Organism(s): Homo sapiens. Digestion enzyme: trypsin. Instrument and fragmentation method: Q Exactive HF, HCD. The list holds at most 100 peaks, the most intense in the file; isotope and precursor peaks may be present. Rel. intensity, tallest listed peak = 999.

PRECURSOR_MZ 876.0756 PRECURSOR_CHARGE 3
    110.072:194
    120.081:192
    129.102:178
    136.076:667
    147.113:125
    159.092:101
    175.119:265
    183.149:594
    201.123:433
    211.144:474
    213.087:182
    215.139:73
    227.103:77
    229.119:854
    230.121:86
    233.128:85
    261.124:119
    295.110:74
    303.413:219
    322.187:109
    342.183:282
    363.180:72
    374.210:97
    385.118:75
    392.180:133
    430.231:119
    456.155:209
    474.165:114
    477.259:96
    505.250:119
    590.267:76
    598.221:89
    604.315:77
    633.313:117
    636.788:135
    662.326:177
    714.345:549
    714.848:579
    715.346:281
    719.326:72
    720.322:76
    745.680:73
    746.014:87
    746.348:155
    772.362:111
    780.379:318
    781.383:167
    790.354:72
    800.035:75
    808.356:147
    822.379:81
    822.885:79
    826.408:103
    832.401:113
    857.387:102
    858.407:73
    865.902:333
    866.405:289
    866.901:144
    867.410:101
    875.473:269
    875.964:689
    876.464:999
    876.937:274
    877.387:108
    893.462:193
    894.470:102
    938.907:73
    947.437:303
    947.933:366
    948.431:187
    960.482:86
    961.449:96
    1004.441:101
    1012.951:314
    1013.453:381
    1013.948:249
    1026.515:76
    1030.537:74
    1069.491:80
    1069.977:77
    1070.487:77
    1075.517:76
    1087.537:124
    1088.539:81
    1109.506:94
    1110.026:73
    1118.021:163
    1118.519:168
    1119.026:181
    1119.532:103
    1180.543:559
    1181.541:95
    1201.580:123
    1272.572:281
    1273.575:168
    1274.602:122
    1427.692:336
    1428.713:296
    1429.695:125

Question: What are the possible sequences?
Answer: {"VEYPIMYSTDPENGHIFNCIQR": "99%"}

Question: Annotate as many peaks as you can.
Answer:
m/z 110.072: imm. H
m/z 120.081: imm. F
m/z 136.076: imm. Y
m/z 175.119: y1
m/z 183.149: internal-PI-CO
m/z 201.123: a2
m/z 211.144: internal-PI
m/z 213.087: internal-DP
m/z 227.103: internal-PE
m/z 229.119: b2
m/z 230.121: b2 iso1
m/z 233.128: internal-YP-CO
m/z 261.124: internal-YP
m/z 295.110: internal-MY
m/z 342.183: internal-PIM
m/z 392.180: b3
m/z 505.250: internal-YPIM
m/z 633.313: y5
m/z 714.345: y12++
m/z 714.848: y12++ iso1
m/z 715.346: y12++ iso2
m/z 745.680: y19+++
m/z 746.014: y19+++ iso1
m/z 746.348: y19+++ iso2
m/z 780.379: y6
m/z 781.383: y6 iso1
m/z 800.035: y20+++
m/z 822.379: y14++
m/z 822.885: y14++ iso1
m/z 857.387: y15-NH3++
m/z 865.902: y15++
m/z 866.405: y15++ iso1
m/z 866.901: y15++ iso2
m/z 867.410: y15++ iso3
m/z 893.462: y7
m/z 894.470: y7 iso1
m/z 938.907: y16-NH3++
m/z 947.437: y16++
m/z 947.933: y16++ iso1
m/z 948.431: y16++ iso2
m/z 1004.441: y17-NH3++
m/z 1012.951: y17++
m/z 1013.453: y17++ iso1
m/z 1013.948: y17++ iso2
m/z 1030.537: y8
m/z 1069.491: y18++
m/z 1087.537: y9
m/z 1088.539: y9 iso1
m/z 1109.506: y19-NH3++
m/z 1118.021: y19++
m/z 1118.519: y19++ iso1
m/z 1119.026: y19++ iso2
m/z 1119.532: y19++ iso3
m/z 1201.580: y10
m/z 1427.692: y12